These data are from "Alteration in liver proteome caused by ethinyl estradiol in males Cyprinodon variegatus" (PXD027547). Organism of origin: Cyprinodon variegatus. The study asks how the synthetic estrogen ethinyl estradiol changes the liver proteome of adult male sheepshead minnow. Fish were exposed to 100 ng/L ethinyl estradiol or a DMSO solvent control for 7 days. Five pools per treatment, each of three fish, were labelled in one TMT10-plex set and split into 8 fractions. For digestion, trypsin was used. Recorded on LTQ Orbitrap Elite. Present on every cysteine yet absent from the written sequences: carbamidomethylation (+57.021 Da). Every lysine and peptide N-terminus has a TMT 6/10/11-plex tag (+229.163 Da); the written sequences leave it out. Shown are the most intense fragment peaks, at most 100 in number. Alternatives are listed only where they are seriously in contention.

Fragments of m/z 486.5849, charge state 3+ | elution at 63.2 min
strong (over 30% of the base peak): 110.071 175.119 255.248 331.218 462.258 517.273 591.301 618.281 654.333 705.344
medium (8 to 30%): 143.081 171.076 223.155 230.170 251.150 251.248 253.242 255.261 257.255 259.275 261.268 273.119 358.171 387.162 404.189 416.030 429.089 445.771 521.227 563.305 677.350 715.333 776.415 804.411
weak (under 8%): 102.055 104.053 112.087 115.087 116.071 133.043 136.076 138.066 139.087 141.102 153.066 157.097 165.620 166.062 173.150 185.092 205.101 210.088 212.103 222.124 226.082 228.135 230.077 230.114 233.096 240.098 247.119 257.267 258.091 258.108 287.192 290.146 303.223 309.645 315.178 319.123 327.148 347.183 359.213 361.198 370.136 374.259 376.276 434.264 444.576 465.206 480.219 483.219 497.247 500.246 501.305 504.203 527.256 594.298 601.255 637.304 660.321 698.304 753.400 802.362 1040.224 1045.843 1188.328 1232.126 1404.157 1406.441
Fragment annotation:
| m/z | ion |
|---|---|
| 110.07 | imm(H) |
| 705.34 | b4 |
| 591.30 | b3 |
| 517.27 | y4 |
| 654.33 | y5 |
| 175.12 | y1 |
| 462.26 | b2 |
| 331.22 | b1 |
| 230.17 | cleaved tag |
| 677.35 | a4 |
| 404.19 | y3 |
| 563.31 | a3 |
| 776.42 | a5 |
| 223.16 | HL-CO internal |
| 251.15 | HL internal |
| 387.16 | y3-NH3 |
| 804.41 | b5 |
| 273.12 | y2-NH3 |
| 434.26 | a2 |
| 753.40 | y6 |
| 290.15 | y2 |
| 112.09 | imm(R-NH3) |
| 637.30 | y5-NH3 |
| 303.22 | a1 |
| 102.06 | imm(E) |
| 104.05 | imm(M) |
| 230.08 | ND internal |
| 228.14 | LN internal |
| 500.25 | y4-NH3 |
| 480.22 | ENVH internal |
Likeliest peptide: TMENVHLNDR
Probability correct: 99%
Elemental formula: C57[13C]4H101N18[15N]O20S
Precursor error: +2.3 ppm
Explained intensity: 59%
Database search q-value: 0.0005
Taxon: Cyprinodon variegatus
Neutral mass: 1456.733 Da